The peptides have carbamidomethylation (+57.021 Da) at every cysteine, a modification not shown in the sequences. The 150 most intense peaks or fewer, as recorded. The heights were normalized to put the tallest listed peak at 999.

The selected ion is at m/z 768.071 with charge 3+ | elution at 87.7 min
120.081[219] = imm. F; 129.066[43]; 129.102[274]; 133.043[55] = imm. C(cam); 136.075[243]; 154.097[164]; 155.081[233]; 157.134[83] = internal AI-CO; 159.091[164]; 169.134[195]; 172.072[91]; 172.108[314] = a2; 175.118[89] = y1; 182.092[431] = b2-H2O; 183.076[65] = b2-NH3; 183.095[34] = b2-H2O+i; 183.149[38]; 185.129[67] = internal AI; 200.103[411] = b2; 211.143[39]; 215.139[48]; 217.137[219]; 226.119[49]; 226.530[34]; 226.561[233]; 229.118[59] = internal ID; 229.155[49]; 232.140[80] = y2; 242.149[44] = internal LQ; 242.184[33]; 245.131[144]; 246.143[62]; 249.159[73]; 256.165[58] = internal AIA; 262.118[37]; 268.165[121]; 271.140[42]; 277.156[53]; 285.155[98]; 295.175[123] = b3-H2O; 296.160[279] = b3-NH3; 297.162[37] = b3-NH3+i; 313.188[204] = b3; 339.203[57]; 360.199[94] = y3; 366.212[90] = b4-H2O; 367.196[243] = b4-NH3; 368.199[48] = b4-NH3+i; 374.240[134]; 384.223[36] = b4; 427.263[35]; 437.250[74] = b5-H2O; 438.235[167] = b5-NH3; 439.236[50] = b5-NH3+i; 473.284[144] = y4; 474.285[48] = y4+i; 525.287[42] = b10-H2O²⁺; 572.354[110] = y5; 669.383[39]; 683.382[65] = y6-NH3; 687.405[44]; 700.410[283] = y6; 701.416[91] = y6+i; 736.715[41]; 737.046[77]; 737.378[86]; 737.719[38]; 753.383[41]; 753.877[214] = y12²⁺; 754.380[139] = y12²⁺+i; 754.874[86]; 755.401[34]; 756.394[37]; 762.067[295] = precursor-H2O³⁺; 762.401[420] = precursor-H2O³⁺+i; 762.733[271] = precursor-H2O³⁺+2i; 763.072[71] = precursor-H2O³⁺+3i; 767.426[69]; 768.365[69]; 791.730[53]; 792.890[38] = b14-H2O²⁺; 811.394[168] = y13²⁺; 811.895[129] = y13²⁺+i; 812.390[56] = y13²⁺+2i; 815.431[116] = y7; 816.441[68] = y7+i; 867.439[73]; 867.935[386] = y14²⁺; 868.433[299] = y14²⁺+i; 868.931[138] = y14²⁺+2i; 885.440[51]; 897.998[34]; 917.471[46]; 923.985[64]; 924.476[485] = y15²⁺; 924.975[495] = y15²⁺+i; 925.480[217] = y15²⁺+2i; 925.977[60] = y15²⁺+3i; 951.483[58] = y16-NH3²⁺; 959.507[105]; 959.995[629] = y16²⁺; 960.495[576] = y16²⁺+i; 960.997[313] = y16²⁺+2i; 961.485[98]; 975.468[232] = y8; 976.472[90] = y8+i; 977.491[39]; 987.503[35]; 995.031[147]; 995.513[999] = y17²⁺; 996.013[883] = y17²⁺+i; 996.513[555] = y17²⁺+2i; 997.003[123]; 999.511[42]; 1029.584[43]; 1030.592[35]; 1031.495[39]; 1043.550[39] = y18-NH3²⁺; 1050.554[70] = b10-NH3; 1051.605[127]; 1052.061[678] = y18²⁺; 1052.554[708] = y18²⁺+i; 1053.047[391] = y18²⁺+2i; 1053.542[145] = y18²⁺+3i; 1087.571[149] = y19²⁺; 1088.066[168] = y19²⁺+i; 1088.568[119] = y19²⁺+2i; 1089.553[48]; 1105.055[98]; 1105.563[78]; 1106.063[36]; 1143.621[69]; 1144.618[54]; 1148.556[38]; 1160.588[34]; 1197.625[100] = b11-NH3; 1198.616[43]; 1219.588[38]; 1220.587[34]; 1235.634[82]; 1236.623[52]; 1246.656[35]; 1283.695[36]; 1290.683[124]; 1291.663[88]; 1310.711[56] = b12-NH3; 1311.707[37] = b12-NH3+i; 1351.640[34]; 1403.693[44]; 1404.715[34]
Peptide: QAIAALIDRDFICN[Deamidated]QVLQGR 50%; alternatively QALAALIDRDFICN[Deamidated]QVLQGR 50%

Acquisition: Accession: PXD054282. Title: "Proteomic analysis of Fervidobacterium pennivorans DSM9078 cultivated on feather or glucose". Sample organism: Fervidobacterium pennivorans DSM 9078. Recorded for this sample: strain: DSM 9078; genome: CP003260. The proteins were cleaved with trypsin. The instrument in this experiment was Orbitrap Exploris 480.